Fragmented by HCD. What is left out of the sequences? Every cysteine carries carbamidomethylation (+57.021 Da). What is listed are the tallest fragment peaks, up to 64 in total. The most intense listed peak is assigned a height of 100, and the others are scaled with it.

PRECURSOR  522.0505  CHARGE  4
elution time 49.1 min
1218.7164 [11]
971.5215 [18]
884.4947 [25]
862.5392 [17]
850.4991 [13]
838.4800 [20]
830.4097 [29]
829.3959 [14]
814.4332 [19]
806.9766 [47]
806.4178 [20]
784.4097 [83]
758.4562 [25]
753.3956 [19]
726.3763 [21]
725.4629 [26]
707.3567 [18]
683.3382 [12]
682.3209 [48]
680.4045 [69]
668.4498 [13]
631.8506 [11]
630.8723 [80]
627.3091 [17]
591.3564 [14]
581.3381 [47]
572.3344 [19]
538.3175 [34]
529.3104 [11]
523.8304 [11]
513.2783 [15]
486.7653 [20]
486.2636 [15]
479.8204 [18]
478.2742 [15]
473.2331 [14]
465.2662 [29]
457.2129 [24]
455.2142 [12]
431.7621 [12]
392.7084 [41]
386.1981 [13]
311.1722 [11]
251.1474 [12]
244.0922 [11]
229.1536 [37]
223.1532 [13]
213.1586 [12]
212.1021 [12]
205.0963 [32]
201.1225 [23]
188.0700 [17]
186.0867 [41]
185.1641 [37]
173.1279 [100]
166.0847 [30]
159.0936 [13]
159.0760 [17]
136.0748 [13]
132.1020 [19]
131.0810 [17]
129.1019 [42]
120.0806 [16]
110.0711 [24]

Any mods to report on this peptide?
No reportable modification.

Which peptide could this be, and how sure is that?
SINASPGVVVDIAHGPPAKKK
Confidence: 0.99

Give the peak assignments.
110.0711 immonium H
129.1019 y1-H2O+
131.0810 internal AS-CO
159.0760 internal AS
173.1279 a2+
186.0867 internal NA
201.1225 b2+
386.1981 b4+
431.7621 y8++
473.2331 b5+
523.8304 y10++
538.3175 y16+++
572.3344 y11-H2O++
581.3381 y11++
627.3091 b7+
630.8723 y12++
668.4498 y6+
680.4045 y13++
725.4629 y7+
726.3763 b8+
758.4562 y15++
806.4178 b17++
806.9766 y16++
850.4991 y17++
862.5392 y8+

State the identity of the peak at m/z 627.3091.
The peak at m/z 627.3091 belongs to b7+, i.e. the first 7 residues (SINASPG), charge 1+.